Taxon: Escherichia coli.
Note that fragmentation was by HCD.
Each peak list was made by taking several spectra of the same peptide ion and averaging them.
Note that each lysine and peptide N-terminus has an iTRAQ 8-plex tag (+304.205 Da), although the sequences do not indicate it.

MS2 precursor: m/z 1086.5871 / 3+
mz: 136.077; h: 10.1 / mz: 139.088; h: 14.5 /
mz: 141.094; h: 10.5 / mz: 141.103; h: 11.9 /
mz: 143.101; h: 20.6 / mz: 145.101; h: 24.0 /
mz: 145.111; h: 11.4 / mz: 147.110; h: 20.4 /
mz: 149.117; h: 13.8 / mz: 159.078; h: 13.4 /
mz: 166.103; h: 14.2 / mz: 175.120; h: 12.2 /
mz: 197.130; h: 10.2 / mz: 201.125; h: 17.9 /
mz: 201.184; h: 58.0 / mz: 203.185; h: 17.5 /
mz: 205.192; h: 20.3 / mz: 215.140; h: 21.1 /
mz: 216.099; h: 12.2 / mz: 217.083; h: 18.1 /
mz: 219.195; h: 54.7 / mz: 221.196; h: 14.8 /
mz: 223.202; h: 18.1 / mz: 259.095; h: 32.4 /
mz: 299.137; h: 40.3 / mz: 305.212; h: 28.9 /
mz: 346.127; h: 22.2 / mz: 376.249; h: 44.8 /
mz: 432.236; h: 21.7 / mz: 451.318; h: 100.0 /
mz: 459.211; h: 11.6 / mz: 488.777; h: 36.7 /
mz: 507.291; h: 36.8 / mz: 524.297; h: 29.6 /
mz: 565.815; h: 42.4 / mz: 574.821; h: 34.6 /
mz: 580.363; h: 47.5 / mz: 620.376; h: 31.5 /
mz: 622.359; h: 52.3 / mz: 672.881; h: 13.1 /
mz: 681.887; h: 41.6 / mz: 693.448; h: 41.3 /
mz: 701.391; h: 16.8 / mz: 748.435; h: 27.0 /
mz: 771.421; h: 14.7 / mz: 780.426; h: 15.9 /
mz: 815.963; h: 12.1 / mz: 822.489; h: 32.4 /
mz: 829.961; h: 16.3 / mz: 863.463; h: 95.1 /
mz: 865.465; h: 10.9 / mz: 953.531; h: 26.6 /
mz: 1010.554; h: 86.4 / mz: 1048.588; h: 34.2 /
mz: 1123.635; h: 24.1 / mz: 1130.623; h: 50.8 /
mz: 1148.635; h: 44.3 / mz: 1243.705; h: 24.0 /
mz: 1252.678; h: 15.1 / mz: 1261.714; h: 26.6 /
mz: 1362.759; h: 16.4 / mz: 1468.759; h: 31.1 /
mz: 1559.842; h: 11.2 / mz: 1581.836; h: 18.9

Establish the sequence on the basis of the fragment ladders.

Precursor m/z 1086.5871 at 3+ works out to 3256.739 Da neutral mass.

y-ion ladder, read starting at the C-terminus, from H2O plus a proton (19.018):
y1 451.318: +432.300 = K(+304.21)
y2 580.363: +129.045 = E
y3 693.448: +113.085 = L/I
y4 822.489: +129.041 = E
y5 953.531: +131.042 = M
y6 1010.554: +57.023 = G
y7 1123.635: +113.081 = L/I
y8 1252.678: +129.043 = E
y10 1468.759: +216.081 = a gap consistent with C + L/I, or D + T, or E + S
y11 1581.836: +113.077 = L/I
Last y ion to whole peptide (MH+): 1675.91 = a gap, not read here

b ladder, starting at 1.007 for a proton, read from the N-terminus:
b1 376.249: +375.242 = A with the terminal +304.21
b2 507.291: +131.042 = M
b3 620.376: +113.085 = L/I
b4 748.435: +128.059 = Q
b5 863.463: +115.028 = D
b? 1148.635: +285.172 = a gap, not read here
b? 1261.714: +113.079 = L/I
b? 1362.759: +101.045 = T

b 1362.759 plus y 1581.836 differs from the neutral mass plus two protons by 314.16 = a gap, not read here

These steps get as far as AMLQD(285.172 Da)LT(314.16 Da)L(216.081 Da)ELGMELEK, leaving the gaps open. I and L are not distinguished.

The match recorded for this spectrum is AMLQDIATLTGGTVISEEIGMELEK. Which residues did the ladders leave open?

- IAT: calculated 285.169, observed 285.172
- GGTV: calculated 314.159, observed 314.16
- SE: calculated 216.075, observed 216.081
The peptide's calculated mass is 3256.740 Da.

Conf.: very strong
What each peak is:
| m/z | ion |
|---|---|
| 159.078 | internal TG |
| 197.130 | internal TL-H2O |
| 201.125 | internal TV |
| 215.140 | internal TL |
| 216.099 | internal TGG |
| 217.083 | internal SE |
| 259.095 | internal EE |
| 305.212 | intact tag |
| 346.127 | internal SEE |
| 376.249 | b1 |
| 451.318 | y1 |
| 459.211 | internal ISEE |
| 507.291 | b2 |
| 580.363 | y2 |
| 620.376 | b3 |
| 693.448 | y3 |
| 748.435 | b4 |
| 822.489 | y4 |
| 863.463 | b5 |
| 953.531 | y5 |
| 1010.554 | y6 |
| 1123.635 | y7 |
| 1130.623 | b8-H2O |
| 1148.635 | b8 |
| 1243.705 | b9-H2O |
| 1252.678 | y8 |
| 1261.714 | b9 |
| 1362.759 | b10 |
| 1468.759 | y10 |
| 1559.842 | b13-H2O |
| 1581.836 | y11 |